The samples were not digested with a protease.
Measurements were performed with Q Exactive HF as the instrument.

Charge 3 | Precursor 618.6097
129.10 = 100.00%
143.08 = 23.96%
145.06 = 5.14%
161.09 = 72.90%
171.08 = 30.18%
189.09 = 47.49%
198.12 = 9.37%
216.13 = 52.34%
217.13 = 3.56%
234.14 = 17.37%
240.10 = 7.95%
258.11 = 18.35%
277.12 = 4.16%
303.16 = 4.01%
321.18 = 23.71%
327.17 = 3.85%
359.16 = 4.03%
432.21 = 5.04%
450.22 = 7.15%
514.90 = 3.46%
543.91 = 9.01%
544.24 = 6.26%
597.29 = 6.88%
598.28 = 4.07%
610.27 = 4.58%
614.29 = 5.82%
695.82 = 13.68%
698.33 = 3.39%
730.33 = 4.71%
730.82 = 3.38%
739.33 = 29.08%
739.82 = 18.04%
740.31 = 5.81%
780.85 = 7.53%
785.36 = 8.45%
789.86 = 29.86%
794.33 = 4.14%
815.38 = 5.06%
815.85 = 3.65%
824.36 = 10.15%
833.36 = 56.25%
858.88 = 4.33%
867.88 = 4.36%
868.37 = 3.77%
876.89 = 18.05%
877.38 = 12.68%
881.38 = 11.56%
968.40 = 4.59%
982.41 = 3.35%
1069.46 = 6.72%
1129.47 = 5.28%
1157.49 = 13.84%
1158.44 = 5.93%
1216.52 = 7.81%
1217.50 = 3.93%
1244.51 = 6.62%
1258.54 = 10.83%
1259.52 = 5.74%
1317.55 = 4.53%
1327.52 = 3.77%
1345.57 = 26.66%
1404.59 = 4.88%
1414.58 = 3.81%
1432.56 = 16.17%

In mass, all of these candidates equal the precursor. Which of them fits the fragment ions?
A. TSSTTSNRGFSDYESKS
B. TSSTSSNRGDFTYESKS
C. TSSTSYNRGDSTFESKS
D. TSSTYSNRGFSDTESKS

C - TSSTSYNRGDSTFESKS. Matches among the b and y ions: 10 for A, 11 for B, 16 for C and 11 for D.

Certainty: confident
Peak identities: {"y3 2+": 161.09, "b2-H2O": 171.08, "b2": 189.09, "y2-H2O": 216.13, "y2": 234.14, "b3-H2O": 258.11, "int(FE)": 277.12, "y3-H2O": 303.16, "y3": 321.18, "b4-H2O": 359.16, "y4-H2O": 432.21, "y4": 450.22, "y5": 597.29, "y11 2+": 614.29, "y12 2+": 695.82, "y6": 698.33, "y13-H2O 2+": 730.33, "y13-NH3 2+": 730.82, "y13 2+": 739.33, "y14-H2O 2+": 780.85, "y7": 785.36, "y14 2+": 789.86, "y15-H2O 2+": 824.36, "y15 2+": 833.36, "y16-H2O 2+": 867.88, "y16-NH3 2+": 868.37, "y16 2+": 876.89, "y16 2+ 13C": 877.38, "b10": 1069.46, "b13": 1404.59}